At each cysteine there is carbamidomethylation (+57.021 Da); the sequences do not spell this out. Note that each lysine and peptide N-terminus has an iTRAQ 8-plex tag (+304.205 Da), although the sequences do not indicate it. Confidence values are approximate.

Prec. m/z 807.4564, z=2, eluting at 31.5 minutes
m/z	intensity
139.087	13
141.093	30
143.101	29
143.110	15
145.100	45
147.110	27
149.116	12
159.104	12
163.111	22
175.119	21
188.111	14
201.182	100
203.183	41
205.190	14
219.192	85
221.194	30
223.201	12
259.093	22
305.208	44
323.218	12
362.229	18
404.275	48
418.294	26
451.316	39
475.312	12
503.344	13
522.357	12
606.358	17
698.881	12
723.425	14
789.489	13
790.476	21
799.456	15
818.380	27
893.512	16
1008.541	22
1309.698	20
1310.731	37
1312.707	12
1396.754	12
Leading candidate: VVCIDGTGGK, uncertain
Interpreted peaks: 451.32 is y1, 723.43 is y5, 404.28 is b1, 503.34 is b2

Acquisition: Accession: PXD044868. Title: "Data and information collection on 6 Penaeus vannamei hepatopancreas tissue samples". Material from Penaeus vannamei was analysed. The sample: material: hepatopancreas; treatment: white spot syndrome virus infection; time: 12 h post infection. The sample was digested using trypsin. Source instrument: Q Exactive HF.